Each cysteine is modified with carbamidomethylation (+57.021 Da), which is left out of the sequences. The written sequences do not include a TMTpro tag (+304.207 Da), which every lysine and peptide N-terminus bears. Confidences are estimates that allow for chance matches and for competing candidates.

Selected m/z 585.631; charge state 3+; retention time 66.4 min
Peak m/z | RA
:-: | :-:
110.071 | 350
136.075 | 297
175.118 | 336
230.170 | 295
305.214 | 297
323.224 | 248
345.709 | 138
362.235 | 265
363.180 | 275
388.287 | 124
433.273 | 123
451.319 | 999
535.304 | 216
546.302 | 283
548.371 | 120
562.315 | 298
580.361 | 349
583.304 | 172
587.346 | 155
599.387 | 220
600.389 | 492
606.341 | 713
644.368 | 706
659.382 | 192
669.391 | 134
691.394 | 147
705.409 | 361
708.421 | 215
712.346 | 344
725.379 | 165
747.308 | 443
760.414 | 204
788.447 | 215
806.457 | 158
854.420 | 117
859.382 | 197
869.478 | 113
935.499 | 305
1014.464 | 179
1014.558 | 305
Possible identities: {"GPQGPPGLPGDDGMR": "firm"}
Formula: C68[13C]7H120N20[15N]2O24S
Matched intensity: 24%
Bond coverage: 7 of 14
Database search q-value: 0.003
Protein: Collagen alpha-1(XI) chain (Col11a1, Q61245)
Taxon: Mus musculus
Measured neutral mass: 1753.871 Da
Order taken from the database: P2-Q3, P6-L8, P9-D12, G13-M14
Peaks accounted for: y1 at 175.118, y3 at 363.180, y7 at 747.308, y10 at 1014.464, b1 at 362.235, b3 at 587.346, b4 at 644.368, intact tag at 305.214
Likely co-fragmented peptide: TEAVTEIQEK (3+, m/z 586.00): y1 at 451.319, b2 at 535.304, y2 at 580.361, b3 at 606.341, b4 at 705.409, y3 at 708.421, b5 at 806.457, b6 at 935.499

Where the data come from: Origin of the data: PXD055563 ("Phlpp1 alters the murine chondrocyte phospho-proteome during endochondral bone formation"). Organism of origin: Mus musculus. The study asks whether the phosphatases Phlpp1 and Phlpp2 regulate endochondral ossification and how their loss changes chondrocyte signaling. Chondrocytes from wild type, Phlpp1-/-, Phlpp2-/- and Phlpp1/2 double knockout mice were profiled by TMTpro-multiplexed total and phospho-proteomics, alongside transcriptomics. Recorded for this sample: material: chondrocytes; extract: total protein (unenriched); fraction: 06. The proteins were cleaved with trypsin. The instrument used was Orbitrap Fusion Lumos.